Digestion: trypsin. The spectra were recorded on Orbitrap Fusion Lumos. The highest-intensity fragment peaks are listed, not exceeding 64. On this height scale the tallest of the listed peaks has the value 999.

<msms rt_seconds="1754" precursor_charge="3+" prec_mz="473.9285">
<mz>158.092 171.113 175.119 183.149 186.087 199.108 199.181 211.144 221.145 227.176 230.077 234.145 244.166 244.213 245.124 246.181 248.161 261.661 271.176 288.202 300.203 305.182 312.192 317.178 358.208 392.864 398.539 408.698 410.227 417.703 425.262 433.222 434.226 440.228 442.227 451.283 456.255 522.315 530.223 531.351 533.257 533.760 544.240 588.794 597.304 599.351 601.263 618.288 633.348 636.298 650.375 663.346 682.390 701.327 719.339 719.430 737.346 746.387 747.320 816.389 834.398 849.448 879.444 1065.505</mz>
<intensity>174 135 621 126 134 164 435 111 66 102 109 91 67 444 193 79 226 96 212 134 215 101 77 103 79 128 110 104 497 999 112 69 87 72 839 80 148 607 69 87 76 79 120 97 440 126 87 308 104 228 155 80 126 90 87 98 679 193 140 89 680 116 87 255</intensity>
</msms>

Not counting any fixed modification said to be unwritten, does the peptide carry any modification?
No.

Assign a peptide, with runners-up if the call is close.
ILKGENDQPHLR
Estimated probability: 99%

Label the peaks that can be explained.
* 175.119 = y1
* 288.202 = y2
* 425.262 = y3
* 522.315 = y4
* 261.661 = y4++
* 650.375 = y5
* 879.444 = y7
* 440.228 = y7++
* 1065.505 = y9
* 533.257 = y9++
* 597.304 = y10++
* 398.539 = y10+++
* 227.176 = b2
* 158.092 = y1-NH3
* 271.176 = y2-NH3
* 633.348 = y5-NH3
* 317.178 = y5-NH3++
* 588.794 = y10-NH3++
* 199.181 = a2
* 533.760 = y9++ M+1